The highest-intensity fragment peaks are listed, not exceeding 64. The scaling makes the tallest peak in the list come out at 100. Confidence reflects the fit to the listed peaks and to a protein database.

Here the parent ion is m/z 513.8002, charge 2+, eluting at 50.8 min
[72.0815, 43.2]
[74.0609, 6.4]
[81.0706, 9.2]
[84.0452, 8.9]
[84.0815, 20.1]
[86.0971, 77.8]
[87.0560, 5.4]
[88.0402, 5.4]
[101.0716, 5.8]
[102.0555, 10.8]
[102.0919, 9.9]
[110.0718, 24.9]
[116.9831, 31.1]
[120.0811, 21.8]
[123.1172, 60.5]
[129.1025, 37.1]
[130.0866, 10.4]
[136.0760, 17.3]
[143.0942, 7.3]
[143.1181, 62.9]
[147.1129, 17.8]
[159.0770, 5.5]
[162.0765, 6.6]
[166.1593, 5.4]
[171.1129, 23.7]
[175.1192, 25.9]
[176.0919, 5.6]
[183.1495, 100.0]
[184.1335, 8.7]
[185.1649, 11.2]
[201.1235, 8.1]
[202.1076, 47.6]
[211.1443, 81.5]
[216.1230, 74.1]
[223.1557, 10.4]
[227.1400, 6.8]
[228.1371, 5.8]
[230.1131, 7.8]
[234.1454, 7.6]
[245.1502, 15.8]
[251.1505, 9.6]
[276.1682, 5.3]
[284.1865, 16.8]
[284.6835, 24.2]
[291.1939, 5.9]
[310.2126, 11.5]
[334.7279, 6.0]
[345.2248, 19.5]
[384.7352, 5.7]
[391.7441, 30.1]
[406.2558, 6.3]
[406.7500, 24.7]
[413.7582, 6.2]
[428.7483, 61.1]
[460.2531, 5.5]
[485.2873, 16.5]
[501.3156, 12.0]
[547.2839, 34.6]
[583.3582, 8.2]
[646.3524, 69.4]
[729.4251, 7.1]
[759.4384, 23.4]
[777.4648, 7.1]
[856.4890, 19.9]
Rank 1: AVPLVSDVAR
Match confidence: 0.99
Theoretical neutral mass: 1025.5869 Da
Mass error: -1.1 ppm
Intensity explained: 35%
Backbone bonds with an ion: 7 of 9
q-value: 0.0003
Source protein: Polyketide Synthase III (PKS, D8LJ35)
Organism: Ectocarpus siliculosus
Measured neutral mass: 1025.586 Da
Ions assigned:
y1: 175.1192
y3: 345.2248
y4: 460.2531
y5: 547.2839
y6: 646.3524
y7: 759.4384
y8: 856.4890
y8++: 428.7483
b2: 171.1129
a2: 143.1181
int(VPL): 310.2126
immonium V: 72.0815
immonium L/I: 86.0971
immonium D: 88.0402

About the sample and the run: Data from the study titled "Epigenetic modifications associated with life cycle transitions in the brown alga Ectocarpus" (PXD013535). Taxon: Ectocarpus siliculosus. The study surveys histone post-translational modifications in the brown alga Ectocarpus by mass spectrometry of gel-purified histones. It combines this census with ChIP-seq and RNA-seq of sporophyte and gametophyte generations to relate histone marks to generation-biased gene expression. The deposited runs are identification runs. The sample: strain: Ec32; material: histones from isolated nuclei; extract: acid-extracted histones, SDS-PAGE gel band, protease digest. The digesting enzyme was trypsin. Instrument: Q Exactive HF-X; fragmentation: HCD.